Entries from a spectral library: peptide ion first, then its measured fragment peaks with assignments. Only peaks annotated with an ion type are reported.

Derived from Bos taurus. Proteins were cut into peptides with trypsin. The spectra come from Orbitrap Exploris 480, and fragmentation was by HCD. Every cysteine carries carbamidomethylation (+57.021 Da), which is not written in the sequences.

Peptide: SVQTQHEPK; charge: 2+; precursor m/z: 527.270
110.071 = 24 = immonium H
129.102 = 25 = y(1)-H2O
130.086 = 8 = y(1)-NH3
147.113 = 13 = y(1)
159.113 = 100 = a(2)
187.107 = 18 = b(2)
226.155 = 6 = y(2)-H2O
239.114 = 7 = int. HE-CO
244.165 = 31 = y(2)
249.098 = 6 = int. HE-H2O
267.108 = 26 = int. HE
315.166 = 5 = b(3)
355.197 = 10 = y(3)-H2O
395.167 = 5 = int. QHE
425.214 = 13 = y(7)-H2O^2+
425.707 = 21 = y(7)-NH3^2+
434.218 = 7 = y(7)^2+
483.753 = 4 = y(8)^2+
496.214 = 12 = int. TQHE
510.268 = 7 = y(4)
638.326 = 6 = y(5)
739.374 = 20 = y(6)
810.374 = 6 = b(7)
849.421 = 8 = y(7)-H2O
850.406 = 16 = y(7)-NH3
867.432 = 22 = y(7)
How sure: 99%

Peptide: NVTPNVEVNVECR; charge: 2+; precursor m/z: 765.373
171.113 = 3 = int. TP-CO
175.119 = 6 = y(1)
184.108 = 2 = int. PN-CO
186.124 = 37 = a(2)
197.092 = 5 = b(2)-NH3
199.108 = 4 = int. TP
201.123 = 4 = int. VT
212.103 = 22 = int. PN
214.118 = 37 = b(2)
298.139 = 6 = b(3)-NH3
311.171 = 8 = int. PNV
315.166 = 14 = b(3)
335.149 = 8 = y(2)
412.219 = 5 = b(4)
440.213 = 9 = int. PNVE
464.192 = 6 = y(3)
539.284 = 2 = int. PNVEV
563.262 = 5 = y(4)
599.780 = 2 = y(10)-NH3^2+
608.293 = 17 = y(10)^2+
650.308 = 3 = y(11)-NH3^2+
658.817 = 7 = y(11)^2+
677.303 = 18 = y(5)
776.372 = 22 = y(6)
887.404 = 2 = y(7)-H2O
905.414 = 39 = y(7)
1004.482 = 20 = y(8)
1101.501 = 3 = y(9)-NH3
1118.525 = 16 = y(9)
1198.554 = 3 = y(10)-NH3
1215.579 = 100 = y(10)
1316.626 = 19 = y(11)
How sure: 99%

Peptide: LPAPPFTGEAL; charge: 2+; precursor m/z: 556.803
120.081 = 48 = immonium F
132.102 = 100 = y(1)
183.149 = 10 = a(2)
203.139 = 48 = y(2)
211.144 = 14 = b(2)
258.108 = 6 = int. GEA
264.171 = 5 = b(3)-H2O
282.181 = 6 = b(3)
288.119 = 7 = int. TGE
342.181 = 14 = int. PPF
379.235 = 8 = b(4)
476.288 = 5 = b(5)
623.355 = 14 = b(6)
629.292 = 42 = int. PPFTGE
724.403 = 12 = b(7)
781.424 = 22 = b(8)
813.413 = 8 = y(8)-H2O
882.471 = 8 = a(9)
910.466 = 38 = b(9)
953.509 = 6 = a(10)
981.500 = 12 = b(10)
How sure: 99%